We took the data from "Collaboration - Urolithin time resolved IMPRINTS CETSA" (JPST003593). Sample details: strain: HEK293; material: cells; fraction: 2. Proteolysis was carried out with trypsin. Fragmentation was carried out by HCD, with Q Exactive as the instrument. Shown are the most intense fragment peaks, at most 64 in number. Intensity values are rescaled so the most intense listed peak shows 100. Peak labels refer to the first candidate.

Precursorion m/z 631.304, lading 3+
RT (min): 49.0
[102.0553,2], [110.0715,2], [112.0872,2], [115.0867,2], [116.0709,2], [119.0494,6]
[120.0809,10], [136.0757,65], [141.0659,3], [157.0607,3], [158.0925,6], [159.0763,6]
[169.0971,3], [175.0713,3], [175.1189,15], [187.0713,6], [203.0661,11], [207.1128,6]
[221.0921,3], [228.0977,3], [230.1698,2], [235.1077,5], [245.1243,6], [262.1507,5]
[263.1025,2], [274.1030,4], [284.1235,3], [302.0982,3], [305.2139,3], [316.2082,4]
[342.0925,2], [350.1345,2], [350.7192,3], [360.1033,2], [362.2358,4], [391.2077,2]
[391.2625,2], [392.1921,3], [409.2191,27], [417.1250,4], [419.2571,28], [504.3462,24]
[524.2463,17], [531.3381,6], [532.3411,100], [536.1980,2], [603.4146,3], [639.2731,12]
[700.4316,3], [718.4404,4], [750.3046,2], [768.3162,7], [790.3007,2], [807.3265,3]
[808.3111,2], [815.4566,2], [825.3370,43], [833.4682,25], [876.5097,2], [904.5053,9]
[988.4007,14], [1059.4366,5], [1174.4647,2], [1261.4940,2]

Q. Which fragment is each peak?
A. 102.0553 [immonium E] | 112.0872 [immonium R-NH3] | 120.0809 [immonium F] | 136.0757 [immonium Y] | 158.0925 [y(1)-NH3] | 159.0763 [internal DA-CO] | 175.0713 [internal SD-CO] | 175.1189 [y(1)] | 187.0713 [internal DA] | 203.0661 [internal SD] | 207.1128 [internal AY-CO] | 221.0921 [internal YG] | 235.1077 [internal AY] | 245.1243 [y(2)-NH3] | 262.1507 [y(2)] | 263.1025 [internal DF] | 274.1030 [internal SDA] | 302.0982 [internal GED] | 305.2139 [whole tag] | 342.0925 [internal EDD-H2O] | 350.1345 [internal DAY] | 360.1033 [internal EDD] | 362.2358 [b(1)] | 391.2077 [y(3)-H2O] | 391.2625 [a(2)] | 392.1921 [y(3)-NH3] | 409.2191 [y(3)] | 417.1250 [internal GEDD] | 419.2571 [b(2)] | 504.3462 [a(3)] | 524.2463 [y(4)] | 532.3411 [b(3)] | 639.2731 [y(5)] | 700.4316 [b(5)-H2O] | 718.4404 [b(5)] | 750.3046 [y(6)-H2O] | 768.3162 [y(6)] | 807.3265 [y(7)-H2O] | 808.3111 [y(7)-NH3] | 815.4566 [b(6)-H2O] | 825.3370 [y(7)] | 833.4682 [b(6)] | 876.5097 [a(7)] | 904.5053 [b(7)] | 988.4007 [y(8)] | 1059.4366 [y(9)] | 1174.4647 [y(10)] | 1261.4940 [y(11)]

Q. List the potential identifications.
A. (tmtpro)-GGLVSDAYGEDDFSR
Confidence: firm

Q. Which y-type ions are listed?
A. y1, y2, y3, y4, y5, y6, y7, y8, y9, y10 and y11.

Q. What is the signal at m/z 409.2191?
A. It is y(3) at m/z 409.2191: the last 3 residues (FSR), charge 1+.

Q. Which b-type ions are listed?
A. b1, b2, b3, b5, b6 and b7.

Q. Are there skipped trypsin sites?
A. None present.